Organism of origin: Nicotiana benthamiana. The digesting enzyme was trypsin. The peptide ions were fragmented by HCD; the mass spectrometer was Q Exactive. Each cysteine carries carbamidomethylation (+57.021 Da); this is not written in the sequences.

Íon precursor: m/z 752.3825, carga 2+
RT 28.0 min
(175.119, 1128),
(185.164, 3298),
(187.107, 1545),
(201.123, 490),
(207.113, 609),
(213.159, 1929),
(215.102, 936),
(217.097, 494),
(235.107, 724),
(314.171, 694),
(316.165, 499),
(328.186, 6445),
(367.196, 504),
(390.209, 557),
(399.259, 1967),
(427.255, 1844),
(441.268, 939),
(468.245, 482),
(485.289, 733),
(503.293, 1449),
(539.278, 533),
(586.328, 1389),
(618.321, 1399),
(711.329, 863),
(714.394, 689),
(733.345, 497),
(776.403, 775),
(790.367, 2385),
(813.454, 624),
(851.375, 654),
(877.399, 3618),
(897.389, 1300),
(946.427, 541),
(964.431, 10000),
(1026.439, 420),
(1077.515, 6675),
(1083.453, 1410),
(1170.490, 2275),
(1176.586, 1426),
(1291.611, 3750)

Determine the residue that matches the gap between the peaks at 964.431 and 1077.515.
Taking the difference yields 113.084, in agreement with leucine or isoleucine (L/I), residue mass 113.084.

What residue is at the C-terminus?
R, arginine.

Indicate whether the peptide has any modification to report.
Nope.

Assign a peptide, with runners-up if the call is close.
* LVDVLSSGDDLSQR [probable]

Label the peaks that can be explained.
175.12 -> y1+, 185.16 -> a2+, 187.11 -> int(VD-CO), 201.12 -> int(LS), 213.16 -> b2+, 215.10 -> int(VD), 314.17 -> int(VDV), 328.19 -> b3+, 390.21 -> y3+, 399.26 -> a4+, 427.26 -> b4+, 503.29 -> y4+, 618.32 -> y5+, 733.35 -> y6+, 790.37 -> y7+, 877.40 -> y8+, 946.43 -> y9-H2O+, 964.43 -> y9+, 1077.52 -> y10+, 1176.59 -> y11+, 1291.61 -> y12+

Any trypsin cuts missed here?
Count: 0.

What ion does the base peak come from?
For m/z 964.431, the assignment is y9+: the last 9 residues (SSGDDLSQR), charge 1+.

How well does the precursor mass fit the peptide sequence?
The calculated m/z comes out at 752.3861, for an error of -4.8 ppm.

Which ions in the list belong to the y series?
y1, y3, y4, y5, y6, y7, y8, y9, y10, y11 and y12.